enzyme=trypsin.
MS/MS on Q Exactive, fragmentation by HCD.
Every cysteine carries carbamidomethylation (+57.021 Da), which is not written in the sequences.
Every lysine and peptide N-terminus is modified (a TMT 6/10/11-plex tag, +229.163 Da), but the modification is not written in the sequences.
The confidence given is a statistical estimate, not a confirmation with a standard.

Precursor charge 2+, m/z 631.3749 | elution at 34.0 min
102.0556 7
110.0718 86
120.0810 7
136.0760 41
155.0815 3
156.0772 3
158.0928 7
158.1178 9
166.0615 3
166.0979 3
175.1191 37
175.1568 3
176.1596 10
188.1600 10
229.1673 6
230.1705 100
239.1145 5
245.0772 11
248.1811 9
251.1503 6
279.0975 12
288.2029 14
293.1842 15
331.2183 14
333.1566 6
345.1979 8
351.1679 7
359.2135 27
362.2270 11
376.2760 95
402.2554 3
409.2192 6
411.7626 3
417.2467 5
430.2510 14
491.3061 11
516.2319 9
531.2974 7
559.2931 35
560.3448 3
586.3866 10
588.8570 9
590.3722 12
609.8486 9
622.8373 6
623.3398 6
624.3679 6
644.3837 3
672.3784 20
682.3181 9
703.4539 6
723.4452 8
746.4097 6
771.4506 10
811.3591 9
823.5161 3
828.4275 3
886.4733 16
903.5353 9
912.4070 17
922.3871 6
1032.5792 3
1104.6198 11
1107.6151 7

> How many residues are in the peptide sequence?
7 residues.

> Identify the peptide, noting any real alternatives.
  EAELVDK [0.99]

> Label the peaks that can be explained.
230.17  cleaved tag
376.28  y1
559.29  b3
359.21  b1
672.38  b4
886.47  b6
331.22  a1
430.25  b2
590.37  y3
491.31  y2
771.45  b5
903.54  y6
102.06  immonium E
531.30  a3
703.45  y4
644.38  a4
402.26  a2

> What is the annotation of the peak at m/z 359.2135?
The peak at m/z 359.2135 is b1: the first residue (E), charge 1+.

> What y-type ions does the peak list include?
y1, y2, y3, y4 and y6.